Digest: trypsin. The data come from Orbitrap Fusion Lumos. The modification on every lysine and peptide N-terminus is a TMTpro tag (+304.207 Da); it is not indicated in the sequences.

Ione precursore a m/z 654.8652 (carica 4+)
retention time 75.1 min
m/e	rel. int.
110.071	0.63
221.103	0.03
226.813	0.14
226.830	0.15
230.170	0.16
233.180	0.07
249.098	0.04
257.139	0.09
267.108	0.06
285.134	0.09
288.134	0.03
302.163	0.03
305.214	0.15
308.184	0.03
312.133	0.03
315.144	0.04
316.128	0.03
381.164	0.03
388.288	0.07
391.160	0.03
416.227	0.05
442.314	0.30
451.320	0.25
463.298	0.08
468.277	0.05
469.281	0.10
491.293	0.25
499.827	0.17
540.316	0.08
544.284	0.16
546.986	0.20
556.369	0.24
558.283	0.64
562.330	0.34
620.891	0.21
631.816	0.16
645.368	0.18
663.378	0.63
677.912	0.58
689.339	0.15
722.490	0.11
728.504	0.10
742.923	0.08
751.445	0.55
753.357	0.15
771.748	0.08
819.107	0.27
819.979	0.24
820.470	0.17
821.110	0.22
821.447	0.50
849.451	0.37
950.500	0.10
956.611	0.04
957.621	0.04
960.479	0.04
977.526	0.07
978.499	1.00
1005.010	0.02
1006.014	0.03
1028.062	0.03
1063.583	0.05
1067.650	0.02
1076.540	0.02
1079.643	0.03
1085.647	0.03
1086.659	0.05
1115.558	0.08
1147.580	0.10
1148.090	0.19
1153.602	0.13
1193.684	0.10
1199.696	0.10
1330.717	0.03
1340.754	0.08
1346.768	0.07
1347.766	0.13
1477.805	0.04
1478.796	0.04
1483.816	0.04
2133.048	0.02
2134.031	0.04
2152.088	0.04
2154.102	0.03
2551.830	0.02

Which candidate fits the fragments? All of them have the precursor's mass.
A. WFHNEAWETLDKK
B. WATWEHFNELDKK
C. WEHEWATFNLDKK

B: WATWEHFNELDKK.

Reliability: high
Peak assignments: Imm-H = 110.071; internal EH-H2O = 249.098; internal HF-CO = 257.139; internal EH = 267.108; internal HF = 285.134; internal TW = 288.134; cleaved tag = 305.214; internal WE = 316.128; internal FNE = 391.160; y2^2 = 442.314; y1 = 451.320; a1 = 463.298; b1 = 491.293; y3^2 = 499.827; y8^3 = 546.986; y4^2 = 556.369; b6^2 = 558.283; b2 = 562.330; y5^2 = 620.891; b7^2 = 631.816; b3-H2O = 645.368; b3 = 663.378; y6^2 = 677.912; y7^2 = 751.445; b9^2 = 753.357; y8^2 = 819.979; b4 = 849.451; a5 = 950.500; b5-H2O = 960.479; b5 = 978.499; y11^2 = 1028.062; y12^2 = 1063.583; b6 = 1115.558